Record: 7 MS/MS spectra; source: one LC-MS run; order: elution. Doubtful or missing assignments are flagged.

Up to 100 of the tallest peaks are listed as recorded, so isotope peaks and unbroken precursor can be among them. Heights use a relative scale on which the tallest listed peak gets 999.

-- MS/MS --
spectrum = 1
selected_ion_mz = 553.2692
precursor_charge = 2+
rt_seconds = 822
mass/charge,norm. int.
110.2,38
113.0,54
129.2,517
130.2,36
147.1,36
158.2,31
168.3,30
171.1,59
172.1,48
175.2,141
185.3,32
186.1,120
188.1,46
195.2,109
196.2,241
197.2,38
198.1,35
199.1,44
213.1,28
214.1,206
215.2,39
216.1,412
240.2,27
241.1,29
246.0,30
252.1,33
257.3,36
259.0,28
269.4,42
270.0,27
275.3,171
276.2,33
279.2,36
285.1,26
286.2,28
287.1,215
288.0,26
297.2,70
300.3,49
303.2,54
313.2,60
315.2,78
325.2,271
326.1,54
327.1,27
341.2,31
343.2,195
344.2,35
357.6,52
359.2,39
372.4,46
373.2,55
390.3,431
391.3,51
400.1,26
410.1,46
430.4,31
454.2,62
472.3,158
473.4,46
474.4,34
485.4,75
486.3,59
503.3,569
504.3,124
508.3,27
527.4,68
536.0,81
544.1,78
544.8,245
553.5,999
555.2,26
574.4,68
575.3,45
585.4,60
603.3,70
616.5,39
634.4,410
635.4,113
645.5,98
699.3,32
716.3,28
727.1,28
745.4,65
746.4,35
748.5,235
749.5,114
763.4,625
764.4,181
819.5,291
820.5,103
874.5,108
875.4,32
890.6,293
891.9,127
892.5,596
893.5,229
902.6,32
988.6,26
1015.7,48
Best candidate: [Formyl]-GKEEMLSQR
Certainty: high, 85%
Not ruled out: other (very low, 15%)
Precursor neutral mass: 1104.524 Da
Interpreted peaks:
ion	m/z
y1	175.2
y2	303.2
y3	390.3
y4	503.3
y5	634.4
y6	763.4
y7	892.5
b2	214.1
b3	343.2
b4	472.3
b5	603.3
b6	716.3
y1-NH3	158.2
y2-NH3	286.2
y6-H2O	745.4
b2-H2O	196.2
b3-H2O	325.2
b4-H2O	454.2
b6-NH3	699.3
a2	186.1
a3	315.2
y3 M+1	391.3
b4 M+1	473.4
y4 M+1	504.3
y5 M+1	635.4
y6 M+1	764.4
y7 M+1	893.5

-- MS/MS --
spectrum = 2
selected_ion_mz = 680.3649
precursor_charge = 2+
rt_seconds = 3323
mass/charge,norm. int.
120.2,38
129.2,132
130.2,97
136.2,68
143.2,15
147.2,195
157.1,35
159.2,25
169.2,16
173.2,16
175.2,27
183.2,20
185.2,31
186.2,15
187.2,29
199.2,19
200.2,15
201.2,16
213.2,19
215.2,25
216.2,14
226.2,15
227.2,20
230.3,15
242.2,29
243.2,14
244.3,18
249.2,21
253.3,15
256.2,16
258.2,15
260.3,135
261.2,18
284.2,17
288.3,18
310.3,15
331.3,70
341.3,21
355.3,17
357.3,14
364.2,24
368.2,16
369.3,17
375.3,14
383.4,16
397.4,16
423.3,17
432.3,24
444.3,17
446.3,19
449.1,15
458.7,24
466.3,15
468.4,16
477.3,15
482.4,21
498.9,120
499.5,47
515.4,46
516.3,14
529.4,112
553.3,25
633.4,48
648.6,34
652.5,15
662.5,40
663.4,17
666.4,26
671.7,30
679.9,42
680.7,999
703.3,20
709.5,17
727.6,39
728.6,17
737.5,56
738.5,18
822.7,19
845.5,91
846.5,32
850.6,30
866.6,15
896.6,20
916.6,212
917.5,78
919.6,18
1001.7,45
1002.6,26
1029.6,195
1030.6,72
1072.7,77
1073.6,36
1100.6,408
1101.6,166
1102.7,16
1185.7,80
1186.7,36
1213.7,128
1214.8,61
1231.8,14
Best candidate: [Formyl]-GYDLRPDAIAIK
Certainty: high, 85%
Not ruled out: other (very low, 15%)
Precursor neutral mass: 1358.715 Da
Interpreted peaks:
ion	m/z
y1	147.2
y2	260.3
y3	331.3
y5	515.4
y7	727.6
y9^2	498.9
b2	249.2
b3	364.2
b4	477.3
b5	633.4
b7	845.5
b8	916.6
b9	1029.6
b10	1100.6
b11	1213.7
y1-H2O	129.2
y2-H2O	242.2
y7-H2O	709.5
y8-NH3	866.6
a10	1072.7
a11	1185.7
immonium Y	136.2
y5 M+1	516.3
y7 M+1	728.6
b7 M+1	846.5
b8 M+1	917.5
b9 M+1	1030.6
b10 M+1	1101.6
b11 M+1	1214.8

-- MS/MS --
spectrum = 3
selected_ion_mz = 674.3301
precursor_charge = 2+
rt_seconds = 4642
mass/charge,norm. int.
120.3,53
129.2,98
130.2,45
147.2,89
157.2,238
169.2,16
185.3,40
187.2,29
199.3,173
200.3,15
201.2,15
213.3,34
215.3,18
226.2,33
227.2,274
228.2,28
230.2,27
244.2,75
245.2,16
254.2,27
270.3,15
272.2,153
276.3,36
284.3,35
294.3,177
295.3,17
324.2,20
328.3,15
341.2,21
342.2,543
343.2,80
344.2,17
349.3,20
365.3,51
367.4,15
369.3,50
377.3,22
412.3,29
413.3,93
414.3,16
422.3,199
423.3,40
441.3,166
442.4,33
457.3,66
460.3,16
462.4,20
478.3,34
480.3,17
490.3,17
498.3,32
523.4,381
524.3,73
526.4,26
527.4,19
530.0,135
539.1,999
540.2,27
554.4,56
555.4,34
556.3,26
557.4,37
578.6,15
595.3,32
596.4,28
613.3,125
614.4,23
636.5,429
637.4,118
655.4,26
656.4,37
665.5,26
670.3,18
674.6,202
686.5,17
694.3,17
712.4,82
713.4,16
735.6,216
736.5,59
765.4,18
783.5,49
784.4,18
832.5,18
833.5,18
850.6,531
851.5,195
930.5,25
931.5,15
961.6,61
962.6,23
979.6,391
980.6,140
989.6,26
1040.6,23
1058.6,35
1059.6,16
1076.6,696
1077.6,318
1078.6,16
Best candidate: [Formyl]-GADPEDVITGAFK
Certainty: high, 85%
Not ruled out: other (very low, 15%)
Precursor neutral mass: 1346.646 Da
Interpreted peaks:
ion	m/z
y1	147.2
y2	294.3
y3	365.3
y4	422.3
y5	523.4
y6	636.5
y7	735.6
y8	850.6
y9	979.6
y10	1076.6
y10^2	539.1
b2	157.2
b3	272.2
b4	369.3
b5	498.3
b6	613.3
b7	712.4
y2-H2O	276.3
y9-H2O	961.6
y10-H2O	1058.6
y10-H2O^2	530.0
b3-H2O	254.2
b6-H2O	595.3
a3	244.2
a4	341.2
a2 or y1-H2O	129.2
parent-H2O^2	665.5
immonium F	120.3
y4 M+1	423.3
y5 M+1	524.3
b6 M+1	614.4
y6 M+1	637.4
b7 M+1	713.4
y7 M+1	736.5
y8 M+1	851.5
y9 M+1	980.6
y10 M+1	1077.6

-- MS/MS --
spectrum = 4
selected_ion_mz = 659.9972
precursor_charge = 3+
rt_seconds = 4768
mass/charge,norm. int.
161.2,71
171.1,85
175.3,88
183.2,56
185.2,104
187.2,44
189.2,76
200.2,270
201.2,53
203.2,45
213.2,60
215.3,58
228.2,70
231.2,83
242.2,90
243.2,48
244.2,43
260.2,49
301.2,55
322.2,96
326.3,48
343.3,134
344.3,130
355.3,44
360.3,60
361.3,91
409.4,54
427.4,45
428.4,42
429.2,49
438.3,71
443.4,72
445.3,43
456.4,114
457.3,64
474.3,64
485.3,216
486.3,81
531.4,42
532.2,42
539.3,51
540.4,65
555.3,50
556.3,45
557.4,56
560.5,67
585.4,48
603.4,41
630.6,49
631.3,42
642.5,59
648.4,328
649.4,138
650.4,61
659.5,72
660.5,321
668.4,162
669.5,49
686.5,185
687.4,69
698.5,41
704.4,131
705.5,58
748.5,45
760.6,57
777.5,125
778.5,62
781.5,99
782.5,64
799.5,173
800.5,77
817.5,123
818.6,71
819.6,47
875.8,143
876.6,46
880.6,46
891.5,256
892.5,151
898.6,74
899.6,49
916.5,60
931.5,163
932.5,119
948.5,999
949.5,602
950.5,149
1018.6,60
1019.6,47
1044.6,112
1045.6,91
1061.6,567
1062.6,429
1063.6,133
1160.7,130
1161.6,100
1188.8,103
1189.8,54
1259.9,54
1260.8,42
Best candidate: TSATITELVIGN[Deamidated]EYYFR
Certainty: high, 85%
Not ruled out: TSATITELVIGNEYYFR via the M+1 peak (very low, 5%)
Precursor neutral mass: 1976.970 Da
Interpreted peaks, taking the likeliest candidate:
ion	m/z
y1	175.3
y2	322.2
y3	485.3
y4	648.4
y5	777.5
y6	892.5
y7	949.5
b2	189.2
b3	260.2
b4	361.3
b5	474.3
b7	704.4
b8	817.5
b8^2	409.4
b9	916.5
y7-H2O	931.5
y8-H2O	1044.6
b2-H2O	171.1
b3-H2O	242.2
b4-H2O	343.3
b5-H2O	456.4
b6-H2O	557.4
b7-H2O	686.5
b8-H2O	799.5
b9-H2O	898.6
a2	161.2
y3 M+1	486.3
y4 M+1	649.4
b7-H2O M+1	687.4
b7 M+1	705.5
y5 M+1	778.5
b8 M+1	818.6
b9-H2O M+1	899.6
y7 M+1	950.5
y8-H2O M+1	1045.6

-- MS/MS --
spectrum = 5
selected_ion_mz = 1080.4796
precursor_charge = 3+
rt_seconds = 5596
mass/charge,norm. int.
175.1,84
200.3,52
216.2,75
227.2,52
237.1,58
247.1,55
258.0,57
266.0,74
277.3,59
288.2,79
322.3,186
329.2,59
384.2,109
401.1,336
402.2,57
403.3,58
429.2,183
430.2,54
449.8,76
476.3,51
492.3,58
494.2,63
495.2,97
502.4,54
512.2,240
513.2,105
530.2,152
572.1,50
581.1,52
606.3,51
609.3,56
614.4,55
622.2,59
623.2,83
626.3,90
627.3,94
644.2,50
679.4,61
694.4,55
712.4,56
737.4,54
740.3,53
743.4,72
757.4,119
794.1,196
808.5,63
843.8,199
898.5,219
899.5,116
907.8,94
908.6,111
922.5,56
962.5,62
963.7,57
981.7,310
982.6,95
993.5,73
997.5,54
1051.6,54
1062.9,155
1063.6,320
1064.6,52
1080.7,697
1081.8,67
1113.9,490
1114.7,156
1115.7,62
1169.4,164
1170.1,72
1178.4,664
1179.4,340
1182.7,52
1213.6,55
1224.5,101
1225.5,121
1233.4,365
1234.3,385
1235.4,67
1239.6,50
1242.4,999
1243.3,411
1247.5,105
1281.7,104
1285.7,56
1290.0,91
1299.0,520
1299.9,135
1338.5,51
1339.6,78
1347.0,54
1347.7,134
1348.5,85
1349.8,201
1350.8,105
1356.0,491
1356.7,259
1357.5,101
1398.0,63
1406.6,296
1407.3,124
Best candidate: C[Trioxidation]NYTNIQETYFEVTELTEDQRYEFR
Certainty: high, 85%
Not ruled out: other (very low, 15%)
Precursor neutral mass: 3238.417 Da
Interpreted peaks:
ion	m/z
y1	175.1
y2	322.3
y4	614.4
y6	898.5
y6^2	449.8
y10	1356.7
y12^2	794.1
y13^2	843.8
y14^2	907.8
y15^2	981.7
y16^2	1062.9
y18^2	1178.4
y19^2	1242.4
y20^2	1299.0
y21^2	1356.0
y22^2	1406.6
b2	266.0
b3	429.2
b4	530.2
b5	644.2
b6	757.4
y10-NH3	1339.6
b4-H2O	512.2
b5-H2O	626.3
b6-NH3	740.3
a3	401.1
y17^2 or b18^2	1113.9
b3 M+1	430.2
y6 M+1	899.5

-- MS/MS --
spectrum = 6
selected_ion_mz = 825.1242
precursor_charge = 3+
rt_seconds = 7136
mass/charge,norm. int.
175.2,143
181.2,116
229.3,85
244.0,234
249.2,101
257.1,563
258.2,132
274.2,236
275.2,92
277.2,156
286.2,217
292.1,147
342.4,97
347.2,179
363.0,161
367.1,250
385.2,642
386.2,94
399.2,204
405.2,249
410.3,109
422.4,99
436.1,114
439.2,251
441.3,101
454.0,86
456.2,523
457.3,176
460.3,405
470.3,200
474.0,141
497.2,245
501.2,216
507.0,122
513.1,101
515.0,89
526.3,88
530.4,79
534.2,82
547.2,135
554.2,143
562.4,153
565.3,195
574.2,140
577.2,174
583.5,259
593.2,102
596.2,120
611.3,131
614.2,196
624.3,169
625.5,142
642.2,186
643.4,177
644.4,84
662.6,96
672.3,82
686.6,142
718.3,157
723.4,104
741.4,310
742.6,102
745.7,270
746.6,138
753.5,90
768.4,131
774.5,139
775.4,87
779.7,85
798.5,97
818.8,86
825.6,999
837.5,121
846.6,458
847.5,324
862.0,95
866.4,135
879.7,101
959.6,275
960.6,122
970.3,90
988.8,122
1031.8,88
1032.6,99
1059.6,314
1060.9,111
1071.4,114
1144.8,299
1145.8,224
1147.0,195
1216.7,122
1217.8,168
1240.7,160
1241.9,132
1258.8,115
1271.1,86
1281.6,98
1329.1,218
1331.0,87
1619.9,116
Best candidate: [Formyl]-LDQAGEVLYQALNAITTAILTVK
Certainty: moderate, 80%
Not ruled out: other (very low, 20%)
Precursor neutral mass: 2472.351 Da
Interpreted peaks:
ion	m/z
y3	347.2
y4	460.3
y7	745.7
y8	846.6
y9	959.6
y11	1144.8
y13	1329.1
y15	1619.9
b2	257.1
b3	385.2
b4	456.2
b5	513.1
b6	642.2
b7	741.4
b11	1216.7
b4-NH3	439.2
b6-H2O	624.3
b7-H2O	723.4
b8-NH3	837.5
b3 M+1	386.2
b4 M+1	457.3
b7 M+1	742.6
y7 M+1	746.6
y9 M+1	960.6
y11 M+1	1145.8

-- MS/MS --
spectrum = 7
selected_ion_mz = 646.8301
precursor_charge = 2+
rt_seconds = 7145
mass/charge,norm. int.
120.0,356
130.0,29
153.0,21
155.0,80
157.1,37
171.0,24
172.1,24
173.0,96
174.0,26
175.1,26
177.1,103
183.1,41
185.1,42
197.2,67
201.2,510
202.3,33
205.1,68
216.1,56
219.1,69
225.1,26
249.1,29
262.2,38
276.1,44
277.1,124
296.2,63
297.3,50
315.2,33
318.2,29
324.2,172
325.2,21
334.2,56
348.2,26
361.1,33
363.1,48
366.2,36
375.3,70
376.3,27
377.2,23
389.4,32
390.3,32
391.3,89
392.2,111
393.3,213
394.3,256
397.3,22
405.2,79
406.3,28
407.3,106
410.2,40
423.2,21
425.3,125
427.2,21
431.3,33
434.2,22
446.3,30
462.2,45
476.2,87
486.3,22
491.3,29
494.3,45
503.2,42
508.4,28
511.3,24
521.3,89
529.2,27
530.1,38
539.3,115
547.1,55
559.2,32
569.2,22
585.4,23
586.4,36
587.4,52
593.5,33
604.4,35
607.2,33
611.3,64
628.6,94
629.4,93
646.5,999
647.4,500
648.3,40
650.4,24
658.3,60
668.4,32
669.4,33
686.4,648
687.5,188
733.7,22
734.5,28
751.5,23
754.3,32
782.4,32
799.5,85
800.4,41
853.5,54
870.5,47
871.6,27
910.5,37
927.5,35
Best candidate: EIVT[Dehydrated]NFLAGFEA
Certainty: low, 50%
Not ruled out: E[Dehydrated]IVTNFLAGFEA (very low, 35%); other (very low, 15%)
Precursor neutral mass: 1291.646 Da
Interpreted peaks, taking the likeliest candidate:
ion	m/z
y2	219.1
y3	366.2
y4	423.2
y5	494.3
b4	425.3
b5	539.3
b6	686.4
b7	799.5
b8	870.5
b9	927.5
y2-H2O	201.2
y3-H2O	348.2
y4-H2O	405.2
y5-H2O	476.2
b2-H2O	225.1
b3-H2O	324.2
b4-H2O	407.3
b5-H2O	521.3
b6-H2O	668.4
b6-NH3	669.4
b7-NH3	782.4
b8-NH3	853.5
b9-NH3	910.5
a4	397.3
a5	511.3
immonium F	120.0
y4-H2O M+1	406.3
b6 M+1	687.5
b7 M+1	800.4
b8 M+1	871.6

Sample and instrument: The biological material was derived from Homo sapiens. Cryosections lysed in SDS buffer with sonication, reduced (TCEP), alkylated (IAA), S-Trap trypsin digestion; nano-LC C18 120 min gradient, DIA acquisition on Orbitrap with iRT standards; MaxQuant library-based LFQ. Recorded for this sample: material: skeletal muscle biopsy; clinical group: healthy (no neuromuscular disorder); extract: whole tissue protein lysate, tryptic digest. The peptides come from proteins digested with trypsin. MS2 spectra: HCD, acquired on Orbitrap Fusion Lumos. MS2 resolution: low (0.5 m/z tolerance).